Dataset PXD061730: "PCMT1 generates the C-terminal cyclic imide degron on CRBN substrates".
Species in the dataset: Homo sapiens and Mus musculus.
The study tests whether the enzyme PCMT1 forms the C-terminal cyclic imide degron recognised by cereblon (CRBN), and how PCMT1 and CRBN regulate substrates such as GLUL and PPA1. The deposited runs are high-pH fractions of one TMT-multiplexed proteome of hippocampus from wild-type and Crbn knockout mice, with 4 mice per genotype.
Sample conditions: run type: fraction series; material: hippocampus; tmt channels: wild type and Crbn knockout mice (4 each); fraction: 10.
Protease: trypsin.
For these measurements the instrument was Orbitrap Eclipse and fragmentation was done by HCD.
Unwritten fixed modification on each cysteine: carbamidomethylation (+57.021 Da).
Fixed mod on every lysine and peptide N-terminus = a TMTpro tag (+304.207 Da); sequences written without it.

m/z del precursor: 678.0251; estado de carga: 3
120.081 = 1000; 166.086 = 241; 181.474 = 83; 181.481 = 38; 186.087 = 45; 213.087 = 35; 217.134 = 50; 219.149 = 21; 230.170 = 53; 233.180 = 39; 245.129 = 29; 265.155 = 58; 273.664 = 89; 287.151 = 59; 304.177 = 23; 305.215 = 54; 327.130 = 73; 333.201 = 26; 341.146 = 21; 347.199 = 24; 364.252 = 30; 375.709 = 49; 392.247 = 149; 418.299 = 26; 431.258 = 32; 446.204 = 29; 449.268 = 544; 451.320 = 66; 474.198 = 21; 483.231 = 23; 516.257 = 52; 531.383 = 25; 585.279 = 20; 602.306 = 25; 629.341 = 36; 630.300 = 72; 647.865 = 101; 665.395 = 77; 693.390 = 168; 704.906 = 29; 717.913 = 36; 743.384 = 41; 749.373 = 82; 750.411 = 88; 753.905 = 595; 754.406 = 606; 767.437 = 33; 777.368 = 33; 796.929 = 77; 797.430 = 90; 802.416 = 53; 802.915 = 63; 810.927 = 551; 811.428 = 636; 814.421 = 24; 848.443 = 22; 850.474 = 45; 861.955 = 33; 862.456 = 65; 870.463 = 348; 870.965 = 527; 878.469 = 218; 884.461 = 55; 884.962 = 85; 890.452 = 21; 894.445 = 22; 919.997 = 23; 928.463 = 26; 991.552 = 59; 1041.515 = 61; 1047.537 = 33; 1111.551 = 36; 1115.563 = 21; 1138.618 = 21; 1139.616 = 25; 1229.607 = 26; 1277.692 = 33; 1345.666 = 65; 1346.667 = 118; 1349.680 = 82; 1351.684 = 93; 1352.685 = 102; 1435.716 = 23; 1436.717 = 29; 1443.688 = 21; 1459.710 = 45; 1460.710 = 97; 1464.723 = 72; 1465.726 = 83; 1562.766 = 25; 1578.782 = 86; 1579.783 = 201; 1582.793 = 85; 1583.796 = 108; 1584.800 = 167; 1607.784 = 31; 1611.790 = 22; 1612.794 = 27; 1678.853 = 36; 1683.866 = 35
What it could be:
  SGPFGQIFRPDNFVF	99%
PTMs: only the fixed ones
Elemental formula: C91[13C]7H139N21[15N]2O24
Precursor error: -0.2 ppm
Intensity explained: 62%
Bond coverage: 12 of 14
Precursor neutral mass: 2031.053 Da
Interpreted peaks:
120.08  imm F
166.09  y1
186.09  int. GQ
213.09  int. PD
217.13  int. PF-CO
245.13  int. PF
265.16  y2
304.18  int. FR
305.22  tag ion
327.13  int. PDN
364.25  a1
392.25  b1
431.26  b2-H2O
449.27  b2
474.20  int. PDNF
483.23  int. RPDN
516.26  int. FRPD
647.87  b9^2
665.40  a4
693.39  b4
750.41  b5
753.91  b11^2
754.41  b11^2 M+1
802.42  b12-NH3^2
802.92  b12-NH3^2 M+1
810.93  b12^2
811.43  b12^2 M+1
850.47  a6
878.47  b6
884.46  b13^2
884.96  b13^2 M+1
894.45  y7
991.55  b7
1041.52  y8
1138.62  b8
1139.62  b8 M+1
1277.69  b9-NH3
1583.80  y13
1584.80  y13 M+1